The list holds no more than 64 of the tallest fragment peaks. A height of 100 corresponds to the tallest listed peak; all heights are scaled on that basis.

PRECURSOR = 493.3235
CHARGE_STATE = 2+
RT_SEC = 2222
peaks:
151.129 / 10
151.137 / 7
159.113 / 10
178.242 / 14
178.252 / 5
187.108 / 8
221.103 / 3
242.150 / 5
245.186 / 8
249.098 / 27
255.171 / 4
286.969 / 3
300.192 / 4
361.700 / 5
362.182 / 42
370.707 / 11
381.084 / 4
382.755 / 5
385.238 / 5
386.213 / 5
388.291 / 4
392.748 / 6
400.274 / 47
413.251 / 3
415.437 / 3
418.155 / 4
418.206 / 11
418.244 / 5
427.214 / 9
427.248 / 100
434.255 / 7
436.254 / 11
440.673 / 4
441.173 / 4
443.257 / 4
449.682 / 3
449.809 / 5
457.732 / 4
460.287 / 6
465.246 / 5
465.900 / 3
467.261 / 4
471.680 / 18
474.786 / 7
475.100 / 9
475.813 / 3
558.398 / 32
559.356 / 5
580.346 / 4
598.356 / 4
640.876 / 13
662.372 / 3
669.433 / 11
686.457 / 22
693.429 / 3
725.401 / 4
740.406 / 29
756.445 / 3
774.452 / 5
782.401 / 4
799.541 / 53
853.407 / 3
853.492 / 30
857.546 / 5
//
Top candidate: SVLQGLLKK
Probability correct: 99%
Molecular formula: C45H84N12O12; Precursor mass error: -0.7 ppm; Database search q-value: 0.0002; Observed mass: 984.632 Da; Order not shown by the fragments: G5-L6, L7-K9
Peak identities: y_7 = 799.541 | y_7++ = 400.274 | y_5 = 558.398 | y_6 = 686.457 | y_6-NH3 = 669.433 | a_2 = 159.113 | b_2 = 187.108 | y_8++ = 449.809 | b_6 = 598.356 | b_3 = 300.192 | b_6-H2O = 580.346 | b_5-H2O = 467.261 | y_3 = 388.291 | b_7-H2O = 693.429

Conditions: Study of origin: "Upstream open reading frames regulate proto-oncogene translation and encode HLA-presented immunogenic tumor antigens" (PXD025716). The sample under study is from Homo sapiens. Conditions of this sample: material: CD34-enriched hematopoietic progenitor cells from mobilized blood; clinical group: benign (no hematological malignancy); extract: HLA class I peptides (W6/32 immunoaffinity); method: nano-LC-MS/MS, Orbitrap Fusion Lumos, CID, positive. No enzymatic digestion preceded the measurement of these peptides. The method of fragmentation was CID.